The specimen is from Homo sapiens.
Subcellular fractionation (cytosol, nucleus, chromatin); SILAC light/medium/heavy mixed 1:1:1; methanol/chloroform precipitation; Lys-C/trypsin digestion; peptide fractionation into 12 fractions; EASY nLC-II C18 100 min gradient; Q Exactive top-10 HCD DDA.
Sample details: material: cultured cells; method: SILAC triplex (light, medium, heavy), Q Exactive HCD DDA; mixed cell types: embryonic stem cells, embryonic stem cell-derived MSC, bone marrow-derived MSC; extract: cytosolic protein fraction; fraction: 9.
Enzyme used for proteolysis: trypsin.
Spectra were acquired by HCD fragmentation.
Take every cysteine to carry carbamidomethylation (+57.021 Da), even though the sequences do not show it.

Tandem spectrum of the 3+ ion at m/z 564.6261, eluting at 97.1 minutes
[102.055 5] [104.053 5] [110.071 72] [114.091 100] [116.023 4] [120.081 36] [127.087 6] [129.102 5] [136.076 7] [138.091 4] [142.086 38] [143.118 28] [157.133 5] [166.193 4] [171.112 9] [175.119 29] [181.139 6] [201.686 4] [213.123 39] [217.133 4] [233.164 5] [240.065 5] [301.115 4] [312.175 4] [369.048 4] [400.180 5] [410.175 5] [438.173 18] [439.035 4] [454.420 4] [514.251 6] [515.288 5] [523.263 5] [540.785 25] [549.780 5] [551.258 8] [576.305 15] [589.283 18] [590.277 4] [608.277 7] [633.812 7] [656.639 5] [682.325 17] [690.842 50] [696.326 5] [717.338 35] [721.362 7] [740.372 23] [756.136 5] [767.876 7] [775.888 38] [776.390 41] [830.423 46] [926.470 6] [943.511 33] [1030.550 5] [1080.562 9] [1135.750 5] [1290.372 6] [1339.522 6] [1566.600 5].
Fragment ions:
* 175.12 = y1 +R
* 312.18 = y2 +H
* 589.28 = y4 +YN
* 717.34 = y5 +Q
* 830.42 = y6 +L
* 943.51 = y7 +L
* 1080.56 = y8 +H
* 540.79 = y8++
* 576.31 = y9++ +A
* 633.81 = y10++ +D
* 740.37 = y12++ +VN
* 775.89 = y13++ +A
* 142.09 = b1 +[Acetyl]-V
* 213.12 = b2 +A
* 690.84 = b12++
* 926.47 = y7-NH3
* 682.33 = b12-NH3++
* 114.09 = a1
* 143.12 = internal AV-CO
* 171.11 = internal AV
* 301.12 = internal NDA
* 400.18 = internal AVND
* 438.17 = internal NDAH
* 110.07 = imm H
* 136.08 = imm Y
* 776.39 = y13++ 13C
ID: [Acetyl]-VAVNDAHLLQYNHR, very high
Molecular formula: C74H114N24O22
Source protein: Galectin-3 (LGALS3, P17931)
Position in protein: 211-224
Protein's organism: Homo sapiens
Neutral mass: 1690.856 Da
Order taken from the database: V3-N4, Y11-N12